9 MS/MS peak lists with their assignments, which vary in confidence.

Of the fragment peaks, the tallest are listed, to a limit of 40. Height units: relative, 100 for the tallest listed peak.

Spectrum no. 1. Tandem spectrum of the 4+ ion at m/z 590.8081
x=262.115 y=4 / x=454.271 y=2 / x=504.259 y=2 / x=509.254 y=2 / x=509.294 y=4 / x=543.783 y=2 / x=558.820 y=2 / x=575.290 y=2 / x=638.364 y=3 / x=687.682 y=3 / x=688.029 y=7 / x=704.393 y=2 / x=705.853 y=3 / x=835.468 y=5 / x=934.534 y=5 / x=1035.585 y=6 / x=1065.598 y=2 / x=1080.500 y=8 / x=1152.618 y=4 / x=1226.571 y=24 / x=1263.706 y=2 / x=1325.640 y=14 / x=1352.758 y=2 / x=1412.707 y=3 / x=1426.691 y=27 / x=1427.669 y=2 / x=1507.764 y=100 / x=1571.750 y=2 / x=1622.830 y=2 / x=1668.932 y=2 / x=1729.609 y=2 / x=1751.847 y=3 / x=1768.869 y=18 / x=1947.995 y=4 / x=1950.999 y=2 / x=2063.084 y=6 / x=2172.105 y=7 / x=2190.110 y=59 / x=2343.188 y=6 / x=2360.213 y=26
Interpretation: GLELHAK(hib)VTVFAEGC(cam)HGHLAK [possible, 40%]
Ions assigned: 1226.571 (y11), 1325.640 (y12), 1426.691 (y13), 509.254 (y14³⁺), 1947.995 (y17), 2190.110 (y19), 835.468 (b7), 934.534 (b8), 1035.585 (b9), 1352.758 (b12), 2172.105 (y19-H2O), 509.294 (b9-H2O²⁺), 558.820 (b10-H2O²⁺), 1263.706 (b11-H2O), 2360.213 (parent)

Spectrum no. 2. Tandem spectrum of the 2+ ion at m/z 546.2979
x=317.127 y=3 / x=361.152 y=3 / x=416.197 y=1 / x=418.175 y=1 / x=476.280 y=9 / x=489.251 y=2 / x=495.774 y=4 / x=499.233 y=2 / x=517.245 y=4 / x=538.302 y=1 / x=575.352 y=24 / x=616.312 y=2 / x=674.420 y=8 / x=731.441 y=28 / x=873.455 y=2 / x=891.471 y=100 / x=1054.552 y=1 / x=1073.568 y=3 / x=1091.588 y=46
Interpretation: TVC(cam)GVVSK(hib)R [probable, 85%]
Modifications: carbamidomethylation on C3 and hydroxyisobutyrylation on K8; Molecular formula: C45H82N14O15S; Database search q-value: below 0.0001; Taxon: Mus musculus
Ions assigned: 476.280 (y3), 575.352 (y4), 674.420 (y5), 731.441 (y6), 891.471 (y7), 495.774 (y8²⁺), 361.152 (b3), 418.175 (b4), 517.245 (b5), 616.312 (b6), 873.455 (y7-H2O), 499.233 (b5-H2O), 489.251 (a5), 1091.588 (parent), 317.127 (internal-VC(cam)G), 416.197 (internal-VC(cam)GV)

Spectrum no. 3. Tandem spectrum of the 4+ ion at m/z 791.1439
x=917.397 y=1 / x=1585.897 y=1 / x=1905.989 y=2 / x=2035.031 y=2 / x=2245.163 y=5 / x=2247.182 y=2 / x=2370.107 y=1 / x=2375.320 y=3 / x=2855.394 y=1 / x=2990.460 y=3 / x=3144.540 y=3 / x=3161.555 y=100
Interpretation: VAHSFNC(cam)TPIEGMLSHQLK(hib)QHVIDGEK [unlikely, 30%]
Ions assigned: 1905.989 (y16), 2035.031 (y17), 2245.163 (y19), 917.397 (b8), 3161.555 (parent)

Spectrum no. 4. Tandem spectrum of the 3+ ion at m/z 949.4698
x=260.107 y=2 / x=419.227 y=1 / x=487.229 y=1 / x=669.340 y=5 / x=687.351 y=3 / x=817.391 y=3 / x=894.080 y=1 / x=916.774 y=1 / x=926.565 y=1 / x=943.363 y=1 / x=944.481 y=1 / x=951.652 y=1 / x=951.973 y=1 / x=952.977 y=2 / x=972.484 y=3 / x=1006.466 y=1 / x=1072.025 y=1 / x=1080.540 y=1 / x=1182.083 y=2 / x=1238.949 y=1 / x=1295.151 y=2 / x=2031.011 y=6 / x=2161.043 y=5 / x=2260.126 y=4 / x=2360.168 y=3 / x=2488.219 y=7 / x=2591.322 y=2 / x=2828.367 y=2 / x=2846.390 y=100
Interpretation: VC(cam)VQTVESGAMTK(lac)DLAGC(cam)IHGLSNVK [unlikely, 30%]
Ions assigned: 972.484 (y18²⁺), 2031.011 (y19), 1080.540 (y20²⁺), 2360.168 (y22), 2488.219 (y23), 260.107 (b2), 487.229 (b4), 687.351 (b6), 1072.025 (y20-NH3²⁺), 669.340 (b6-H2O), 2846.390 (parent)

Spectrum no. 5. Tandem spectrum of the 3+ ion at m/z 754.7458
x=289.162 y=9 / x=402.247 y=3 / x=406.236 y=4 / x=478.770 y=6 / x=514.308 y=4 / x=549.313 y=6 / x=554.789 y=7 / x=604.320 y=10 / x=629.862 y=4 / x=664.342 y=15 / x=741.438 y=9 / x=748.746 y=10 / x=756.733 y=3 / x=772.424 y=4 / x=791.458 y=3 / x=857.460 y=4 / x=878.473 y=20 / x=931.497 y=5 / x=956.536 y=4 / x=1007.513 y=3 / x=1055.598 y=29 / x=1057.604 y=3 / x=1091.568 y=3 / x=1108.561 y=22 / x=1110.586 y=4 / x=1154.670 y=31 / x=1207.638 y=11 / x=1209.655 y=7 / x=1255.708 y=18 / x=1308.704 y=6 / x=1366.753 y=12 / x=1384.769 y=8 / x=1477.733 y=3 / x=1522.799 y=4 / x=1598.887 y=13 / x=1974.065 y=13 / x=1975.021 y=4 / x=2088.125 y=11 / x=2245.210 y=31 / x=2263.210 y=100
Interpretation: RQPVFISQVVTEK(hib)DFLNR [probable, 90%]
Modifications: hydroxyisobutyrylation on K13; Molecular formula: C102H164N28O30; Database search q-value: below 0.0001; Taxon: Mus musculus
Ions assigned: 289.162 (y2), 402.247 (y3), 549.313 (y4), 664.342 (y5), 878.473 (y6), 1007.513 (y7), 1108.561 (y8), 554.789 (y8²⁺), 1207.638 (y9), 604.320 (y9²⁺), 741.438 (b6), 956.536 (b8), 478.770 (b8²⁺), 1055.598 (b9), 1154.670 (b10), 1255.708 (b11), 1384.769 (b12), 1598.887 (b13), 857.460 (b14²⁺), 1974.065 (b16), 2088.125 (b17), 1366.753 (b12-H2O), 748.746 (parent-H2O³⁺)

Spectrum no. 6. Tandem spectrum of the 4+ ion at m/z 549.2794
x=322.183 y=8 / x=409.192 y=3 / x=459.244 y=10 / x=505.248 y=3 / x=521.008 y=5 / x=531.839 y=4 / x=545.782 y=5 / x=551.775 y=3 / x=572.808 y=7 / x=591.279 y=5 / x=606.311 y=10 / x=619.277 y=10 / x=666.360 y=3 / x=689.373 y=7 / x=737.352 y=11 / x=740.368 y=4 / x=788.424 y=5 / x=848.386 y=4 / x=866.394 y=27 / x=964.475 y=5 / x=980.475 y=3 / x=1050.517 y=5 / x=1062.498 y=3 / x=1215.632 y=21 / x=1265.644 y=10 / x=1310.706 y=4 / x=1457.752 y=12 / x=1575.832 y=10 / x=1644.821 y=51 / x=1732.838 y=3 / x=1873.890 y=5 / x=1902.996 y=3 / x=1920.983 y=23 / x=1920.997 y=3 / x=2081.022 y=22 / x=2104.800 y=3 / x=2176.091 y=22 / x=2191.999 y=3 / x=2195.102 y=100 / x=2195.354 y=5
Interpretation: LC(cam)HAHPTLK(hib)AIEMFHFR [probable, 90%]
Modifications: carbamidomethylation on C2 and hydroxyisobutyrylation on K9; Molecular formula: C100H152N28O24S2; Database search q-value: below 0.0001; Taxon: Mus musculus
Ions assigned: 322.183 (y2), 459.244 (y3), 606.311 (y4), 737.352 (y5), 866.394 (y6), 1050.517 (y8), 689.373 (y10²⁺), 1575.832 (y12), 788.424 (y12²⁺), 1920.997 (y15), 2081.022 (y16), 521.008 (y16⁴⁺), 619.277 (b5), 409.192 (b7²⁺), 572.808 (b9²⁺), 1215.632 (b10), 1457.752 (b12), 848.386 (y6-H2O), 1902.996 (y15-H2O), 1310.706 (b11-H2O), 591.279 (a5)

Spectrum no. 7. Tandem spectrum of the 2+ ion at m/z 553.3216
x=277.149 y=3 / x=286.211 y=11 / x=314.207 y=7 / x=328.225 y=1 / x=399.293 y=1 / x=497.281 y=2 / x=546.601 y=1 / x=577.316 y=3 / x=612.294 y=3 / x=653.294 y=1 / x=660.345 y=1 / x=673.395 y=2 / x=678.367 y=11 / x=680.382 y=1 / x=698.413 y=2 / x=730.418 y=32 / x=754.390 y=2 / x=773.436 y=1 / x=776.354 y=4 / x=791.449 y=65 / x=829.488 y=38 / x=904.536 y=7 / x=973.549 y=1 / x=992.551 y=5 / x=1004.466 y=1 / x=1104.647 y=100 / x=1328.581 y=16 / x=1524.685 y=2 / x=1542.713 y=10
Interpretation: IYVGGK(hib)INR [probable, 85%]
Modifications: hydroxyisobutyrylation on K6; Molecular formula: C50H84N14O14; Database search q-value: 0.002; Taxon: Mus musculus
Ions assigned: 673.395 (y5), 730.418 (y6), 829.488 (y7), 992.551 (y8)

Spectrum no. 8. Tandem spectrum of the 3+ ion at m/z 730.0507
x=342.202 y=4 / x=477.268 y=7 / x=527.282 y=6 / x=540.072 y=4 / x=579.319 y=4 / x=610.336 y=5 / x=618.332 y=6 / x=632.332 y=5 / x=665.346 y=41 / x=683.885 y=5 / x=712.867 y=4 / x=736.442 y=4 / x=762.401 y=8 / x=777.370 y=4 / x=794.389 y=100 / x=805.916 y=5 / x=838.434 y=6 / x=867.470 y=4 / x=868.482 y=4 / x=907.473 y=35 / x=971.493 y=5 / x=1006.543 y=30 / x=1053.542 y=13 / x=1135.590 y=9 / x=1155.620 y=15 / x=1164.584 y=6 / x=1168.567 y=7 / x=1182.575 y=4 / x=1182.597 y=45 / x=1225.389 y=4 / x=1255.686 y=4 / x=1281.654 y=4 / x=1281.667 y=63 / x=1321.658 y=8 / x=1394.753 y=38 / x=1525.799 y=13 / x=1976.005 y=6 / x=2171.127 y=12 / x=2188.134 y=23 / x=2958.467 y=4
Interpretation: LTGLHK(hib)MWEVLESTTQTK [likely, 80%]
Ions assigned: 477.268 (y4), 665.346 (y6), 794.389 (y7), 907.473 (y8), 1006.543 (y9), 1135.590 (y10), 1321.658 (y11), 736.442 (b6), 867.470 (b7), 527.282 (b8²⁺), 1182.597 (b9), 1281.667 (b10), 1394.753 (b11), 762.401 (b12²⁺), 805.916 (b13²⁺), 777.370 (y7-NH3), 1164.584 (b9-H2O), 632.332 (b10-H2O²⁺), 2188.134 (parent), 342.202 (internal-EVL)

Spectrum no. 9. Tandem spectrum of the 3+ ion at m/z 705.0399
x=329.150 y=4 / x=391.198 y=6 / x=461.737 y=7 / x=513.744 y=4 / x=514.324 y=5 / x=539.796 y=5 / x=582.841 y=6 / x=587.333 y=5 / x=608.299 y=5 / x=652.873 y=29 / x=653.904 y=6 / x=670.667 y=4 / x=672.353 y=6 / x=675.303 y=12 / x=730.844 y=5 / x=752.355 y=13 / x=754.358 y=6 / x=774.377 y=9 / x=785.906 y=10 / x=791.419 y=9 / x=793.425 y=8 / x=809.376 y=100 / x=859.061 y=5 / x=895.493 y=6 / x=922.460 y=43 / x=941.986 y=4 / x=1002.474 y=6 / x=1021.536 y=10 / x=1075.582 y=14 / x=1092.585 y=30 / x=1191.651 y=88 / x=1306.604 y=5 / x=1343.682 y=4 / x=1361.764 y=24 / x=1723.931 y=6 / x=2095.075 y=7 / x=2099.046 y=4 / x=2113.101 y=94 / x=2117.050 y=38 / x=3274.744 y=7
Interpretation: ALGHPAMLSK(hib)VLGGSFADQK [possible, 40%]
Ions assigned: 608.299 (y5), 752.355 (y7), 809.376 (y8), 922.460 (y9), 461.737 (y9²⁺), 1021.536 (y10), 791.419 (b8), 1092.585 (b10), 1191.651 (b11), 652.873 (b12²⁺), 1361.764 (b13), 1723.931 (b17), 587.333 (b11-H2O²⁺), 2113.101 (parent), 514.324 (internal-LSK(hib)V)

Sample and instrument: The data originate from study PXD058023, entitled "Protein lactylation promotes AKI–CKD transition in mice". Biological source: Mus musculus. Cleavage enzyme: trypsin. Instrument of acquisition: timsTOF Pro. Processing: isotope clusters collapsed and converted to charge 1; other peaks left as measured.